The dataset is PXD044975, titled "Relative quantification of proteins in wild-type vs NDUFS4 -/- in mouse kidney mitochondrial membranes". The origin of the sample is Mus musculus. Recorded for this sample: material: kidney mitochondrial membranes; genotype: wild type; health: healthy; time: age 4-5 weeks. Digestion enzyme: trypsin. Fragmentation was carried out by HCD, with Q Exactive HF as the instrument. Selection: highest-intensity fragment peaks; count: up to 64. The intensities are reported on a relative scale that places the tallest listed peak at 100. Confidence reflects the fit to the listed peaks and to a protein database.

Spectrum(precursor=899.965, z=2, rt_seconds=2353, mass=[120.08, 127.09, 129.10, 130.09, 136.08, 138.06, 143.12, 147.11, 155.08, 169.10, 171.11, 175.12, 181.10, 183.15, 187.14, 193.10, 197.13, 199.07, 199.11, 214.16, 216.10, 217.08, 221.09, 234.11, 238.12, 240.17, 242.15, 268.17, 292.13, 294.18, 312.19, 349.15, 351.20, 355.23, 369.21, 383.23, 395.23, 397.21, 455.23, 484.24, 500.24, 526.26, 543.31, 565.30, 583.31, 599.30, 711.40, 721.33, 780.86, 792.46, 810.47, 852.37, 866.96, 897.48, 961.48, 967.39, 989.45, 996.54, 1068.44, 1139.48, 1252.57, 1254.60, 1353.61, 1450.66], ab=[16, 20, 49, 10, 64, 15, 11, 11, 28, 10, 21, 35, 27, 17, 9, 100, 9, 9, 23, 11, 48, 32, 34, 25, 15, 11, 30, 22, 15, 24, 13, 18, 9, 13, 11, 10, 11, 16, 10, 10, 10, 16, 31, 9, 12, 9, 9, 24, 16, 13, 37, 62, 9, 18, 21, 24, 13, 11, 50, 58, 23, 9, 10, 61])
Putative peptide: GPLTDVKVPSAESGGGLQS (90%)
Modifications: none
Molecular formula: C76H127N21O29
Matched intensity: 24%
Bonds covered: 8 of 18
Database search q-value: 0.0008
Precursor neutral mass: 1797.915 Da
Specificity: one end was not made by the enzyme
Order taken from the database: G1-P2, P9-L17, Q18-S19
Fragment ions: 127.09 [a2] | 155.08 [b2] | 216.10 [y2-H2O] | 217.08 [y2-NH3] | 234.11 [y2] | 240.17 [a3] | 268.17 [b3] | 294.18 [int. PLT-H2O] | 312.19 [int. PLT] | 351.20 [b4-H2O] | 369.21 [b4] | 484.24 [b5] | 565.30 [b6-H2O] | 583.31 [b6] | 711.40 [b7] | 792.46 [b8-H2O] | 810.47 [b8] | 989.45 [y11]